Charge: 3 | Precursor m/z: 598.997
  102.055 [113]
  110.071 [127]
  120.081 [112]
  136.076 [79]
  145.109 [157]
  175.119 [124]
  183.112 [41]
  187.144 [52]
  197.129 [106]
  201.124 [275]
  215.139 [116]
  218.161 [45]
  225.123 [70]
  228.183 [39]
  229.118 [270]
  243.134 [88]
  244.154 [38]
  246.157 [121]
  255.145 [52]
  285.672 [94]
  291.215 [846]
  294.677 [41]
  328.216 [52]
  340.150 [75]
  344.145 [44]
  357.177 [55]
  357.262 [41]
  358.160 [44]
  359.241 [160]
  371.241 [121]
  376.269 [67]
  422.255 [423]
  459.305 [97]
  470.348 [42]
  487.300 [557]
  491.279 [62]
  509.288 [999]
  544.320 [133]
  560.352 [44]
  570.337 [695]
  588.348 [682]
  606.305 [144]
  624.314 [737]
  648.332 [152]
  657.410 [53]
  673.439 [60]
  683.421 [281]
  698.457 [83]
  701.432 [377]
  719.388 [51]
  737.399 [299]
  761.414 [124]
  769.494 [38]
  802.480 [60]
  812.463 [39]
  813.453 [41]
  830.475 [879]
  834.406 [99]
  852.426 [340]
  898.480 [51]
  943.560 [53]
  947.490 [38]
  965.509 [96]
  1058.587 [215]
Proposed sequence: [iTRAQ4plex]-TLQTLEIDLDSMK[iTRAQ4plex]
Reliability: 99%
Modified residues: an iTRAQ 4-plex tag on the N-terminus and an iTRAQ 4-plex tag on K13
Formula: C72[13C]6H135N17[15N]2O26S
Intensity explained: 84%
Cleavages seen: 12 of 12
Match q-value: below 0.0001
Species: Mus musculus
Order not fixed by the main ion series: none
Identified fragments: 291.215 [y1]; 422.255 [y2]; 509.288 [y3]; 255.145 [y3++]; 624.314 [y4]; 737.399 [y5]; 852.426 [y6]; 965.509 [y7]; 246.157 [b1]; 359.241 [b2]; 487.300 [b3]; 588.348 [b4]; 701.432 [b5]; 830.475 [b6]; 943.560 [b7]; 1058.587 [b8]; 491.279 [y3-H2O]; 606.305 [y4-H2O]; 719.388 [y5-H2O]; 570.337 [b4-H2O]; 683.421 [b5-H2O]; 812.463 [b6-H2O]; 813.453 [b6-NH3]; 218.161 [a1]; 459.305 [a3]; 560.352 [a4]; 673.439 [a5]; 802.480 [a6]; 187.144 [internal TL-CO]; 197.129 [internal TL-H2O]; 201.124 [internal ID-CO]; 215.139 [internal TL]; 225.123 [internal LE-H2O]; 229.118 [internal ID]; 243.134 [internal LE]; 340.150 [internal EID-H2O]; 344.145 [internal DLD]; 358.160 [internal EID]; 102.055 [immonium E]; 145.109 [whole tag]

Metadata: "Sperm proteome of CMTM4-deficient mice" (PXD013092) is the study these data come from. The analysed material came from Mus musculus. Experimental condition: material: sperm; itraq mix: Cmtm4 knockout and wild type. Enzyme: trypsin. MS instrument: Q Exactive.